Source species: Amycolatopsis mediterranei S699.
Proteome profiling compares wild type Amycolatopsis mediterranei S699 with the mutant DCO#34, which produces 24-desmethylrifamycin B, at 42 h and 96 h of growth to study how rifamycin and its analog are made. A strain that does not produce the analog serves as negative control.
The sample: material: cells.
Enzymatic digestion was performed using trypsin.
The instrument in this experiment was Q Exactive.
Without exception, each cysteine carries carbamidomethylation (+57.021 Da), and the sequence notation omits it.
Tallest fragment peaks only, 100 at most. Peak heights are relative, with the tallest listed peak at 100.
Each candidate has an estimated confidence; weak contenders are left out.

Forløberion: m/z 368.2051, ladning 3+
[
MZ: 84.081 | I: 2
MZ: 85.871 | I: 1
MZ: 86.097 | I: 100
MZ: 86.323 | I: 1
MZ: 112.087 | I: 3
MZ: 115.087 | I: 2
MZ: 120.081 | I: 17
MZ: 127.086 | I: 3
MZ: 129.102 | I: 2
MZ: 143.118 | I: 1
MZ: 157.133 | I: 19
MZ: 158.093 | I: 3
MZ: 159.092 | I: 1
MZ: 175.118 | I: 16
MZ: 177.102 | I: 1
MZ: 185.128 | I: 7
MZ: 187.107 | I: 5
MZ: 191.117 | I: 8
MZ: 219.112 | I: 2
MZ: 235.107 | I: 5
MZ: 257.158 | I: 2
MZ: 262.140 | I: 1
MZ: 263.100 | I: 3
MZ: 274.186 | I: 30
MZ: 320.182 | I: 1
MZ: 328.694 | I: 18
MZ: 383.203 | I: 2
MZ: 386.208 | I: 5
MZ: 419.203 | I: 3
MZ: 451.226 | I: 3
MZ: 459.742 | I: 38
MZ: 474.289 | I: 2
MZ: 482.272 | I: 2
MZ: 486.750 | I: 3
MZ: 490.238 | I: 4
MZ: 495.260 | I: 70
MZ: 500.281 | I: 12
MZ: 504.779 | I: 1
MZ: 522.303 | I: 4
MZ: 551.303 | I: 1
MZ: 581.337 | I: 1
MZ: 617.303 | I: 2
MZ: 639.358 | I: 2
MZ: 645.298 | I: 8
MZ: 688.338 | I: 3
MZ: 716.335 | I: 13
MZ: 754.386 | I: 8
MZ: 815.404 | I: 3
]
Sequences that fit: {"IAFDRPEVR": "firm"}
PTMs: none
Molecular formula: C49H79N15O14
Calculated monoisotopic mass: 1101.5931 Da
Intensity explained: 86%
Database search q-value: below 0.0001
From protein: 1,4-dihydroxy-2-naphthoyl-CoA synthase (menB, A0A9R0U5Y4)
Residues: 43-51
Species: Amycolatopsis mediterranei
Order taken from the database: P6-E7
What each peak is: {"Imm-L/I": 86.097, "Imm-R-17": 112.087, "Imm-F": 120.081, "a_2": 157.133, "y_1-17": 158.093, "y_1": 175.118, "b_2": 185.128, "int. AF-28": 191.117, "int. AF": 219.112, "int. FD-28": 235.107, "y_2-17": 257.158, "int. FD": 263.100, "y_2": 274.186, "y_5-17^2": 320.182, "y_5^2": 328.694, "int. RPE": 383.203, "y_6^2": 386.208, "int. FDR": 419.203, "y_7-17^2": 451.226, "y_7^2": 459.742, "y_4-18": 482.272, "y_8-17^2": 486.750, "int. AFDR": 490.238, "y_8^2": 495.260, "y_4": 500.281, "y_5-17": 639.358, "y_6-17": 754.386}